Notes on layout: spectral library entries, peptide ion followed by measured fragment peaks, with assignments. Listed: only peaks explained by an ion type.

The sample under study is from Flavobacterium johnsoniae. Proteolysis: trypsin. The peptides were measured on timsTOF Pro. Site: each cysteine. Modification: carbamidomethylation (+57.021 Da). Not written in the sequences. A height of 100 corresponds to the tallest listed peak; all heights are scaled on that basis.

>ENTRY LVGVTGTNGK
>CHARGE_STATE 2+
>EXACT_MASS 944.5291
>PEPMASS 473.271
(289.152 : 5) "y(6)(2+)"
(301.148 : 4) "y(3)-NH3"
(318.176 : 6) "y(3)"
(419.230 : 6) "y(4)"
(476.250 : 8) "y(5)"
(560.268 : 7) "y(6)-NH3"
(577.294 : 39) "y(6)"
(676.362 : 14) "y(7)"
(715.377 : 6) "y(8)-H2O"
(716.348 : 13) "y(8)-NH3"
(733.384 : 100) "y(8)"
(832.455 : 29) "y(9)"
Probability correct: 99%